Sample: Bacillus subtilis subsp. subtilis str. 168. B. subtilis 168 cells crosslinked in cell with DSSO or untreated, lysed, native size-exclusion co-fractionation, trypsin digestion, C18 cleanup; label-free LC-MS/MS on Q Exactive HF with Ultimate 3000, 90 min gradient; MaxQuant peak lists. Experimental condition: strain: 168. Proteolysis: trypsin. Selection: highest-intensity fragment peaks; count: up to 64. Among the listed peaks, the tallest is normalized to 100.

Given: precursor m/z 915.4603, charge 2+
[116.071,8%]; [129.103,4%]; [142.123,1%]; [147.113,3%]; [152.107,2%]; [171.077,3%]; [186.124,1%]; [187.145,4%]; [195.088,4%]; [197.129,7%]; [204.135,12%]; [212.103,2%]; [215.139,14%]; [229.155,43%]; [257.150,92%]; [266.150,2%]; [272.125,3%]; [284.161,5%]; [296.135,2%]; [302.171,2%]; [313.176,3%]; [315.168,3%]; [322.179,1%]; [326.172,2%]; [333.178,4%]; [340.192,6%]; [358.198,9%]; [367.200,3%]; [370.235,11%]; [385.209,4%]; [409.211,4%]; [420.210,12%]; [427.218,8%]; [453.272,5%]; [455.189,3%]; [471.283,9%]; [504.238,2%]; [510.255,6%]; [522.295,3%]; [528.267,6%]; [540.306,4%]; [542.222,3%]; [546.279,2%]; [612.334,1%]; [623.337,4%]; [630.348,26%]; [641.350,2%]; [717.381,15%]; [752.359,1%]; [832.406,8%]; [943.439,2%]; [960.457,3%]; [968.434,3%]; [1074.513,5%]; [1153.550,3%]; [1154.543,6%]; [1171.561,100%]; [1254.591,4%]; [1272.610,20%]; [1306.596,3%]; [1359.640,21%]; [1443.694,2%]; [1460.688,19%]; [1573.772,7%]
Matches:
- LE(me)ITSTPNQDSPLSEGK - fairly high
Monoisotopic mass: 1828.9054 Da
Error: +0.3 ppm
Backbone bonds with an ion: 14 of 16
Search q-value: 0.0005
Protein match: Superoxide dismutase [Mn] (sodA, P54375)
Residues whose order the peaks leave open: L1-E2, P12-L13
Explained peaks:
y(1) 147.113
y(2) 204.135
y(3) 333.178
y(4) 420.210
y(6) 630.348
y(7) 717.381
y(8) 832.406
y(9) 960.457
y(10) 1074.513
y(11) 1171.561
y(12) 1272.610
y(13) 1359.640
y(14) 1460.688
y(15) 1573.772
b(2) 257.150
b(3) 370.235
b(4) 471.283
y(1)-H2O 129.103
y(2)-H2O 186.124
y(3)-H2O 315.168
y(6)-H2O 612.334
y(9)-NH3 943.439
y(11)-H2O 1153.550
y(11)-NH3 1154.543
y(12)-H2O 1254.591
b(4)-H2O 453.272
b(5)-H2O 540.306
b(6)-H2O 641.350
a(2) 229.155
IT-CO internal 187.145
IT-H2O internal 197.129
PN internal 212.103
IT internal 215.139
ITS-H2O internal 284.161
ITS internal 302.171
E(me)IT internal 358.198
SPLS internal 385.209
PLSE internal 427.218
PNQD internal 455.189
PNQDS internal 542.222